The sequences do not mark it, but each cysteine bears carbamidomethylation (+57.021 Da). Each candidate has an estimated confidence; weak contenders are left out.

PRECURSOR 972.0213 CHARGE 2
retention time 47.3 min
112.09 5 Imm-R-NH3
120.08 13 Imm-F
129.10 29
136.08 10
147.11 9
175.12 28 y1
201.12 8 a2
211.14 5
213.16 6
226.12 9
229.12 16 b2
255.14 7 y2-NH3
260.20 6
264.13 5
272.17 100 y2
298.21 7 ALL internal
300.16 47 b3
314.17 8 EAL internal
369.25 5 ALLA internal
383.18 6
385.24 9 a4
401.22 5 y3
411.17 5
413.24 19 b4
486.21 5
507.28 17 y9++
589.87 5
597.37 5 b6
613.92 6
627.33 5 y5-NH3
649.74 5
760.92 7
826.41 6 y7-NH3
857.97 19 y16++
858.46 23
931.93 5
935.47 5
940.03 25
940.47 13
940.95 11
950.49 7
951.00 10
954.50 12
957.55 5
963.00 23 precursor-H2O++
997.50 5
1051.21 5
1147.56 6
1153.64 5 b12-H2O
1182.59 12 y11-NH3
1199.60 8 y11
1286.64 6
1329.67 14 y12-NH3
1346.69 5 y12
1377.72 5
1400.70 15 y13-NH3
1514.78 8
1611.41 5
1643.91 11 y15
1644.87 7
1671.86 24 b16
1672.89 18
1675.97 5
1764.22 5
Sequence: VEALLAFGEGLAQRSEPR
Estimated probability: 99%
Alternative assignments: nothing close
Modifications: none | Elemental formula: C85H139N25O27 | Calculated mass: 1942.0272 Da | Precursor error: +0.4 ppm | Matched intensity: 59% | Cleavages seen: 9 of 17 | Measured neutral mass: 1942.028 Da

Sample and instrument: Experimental condition: run type: standard. Ions fragmented via HCD. No biological sample was used; the peptides were synthesised.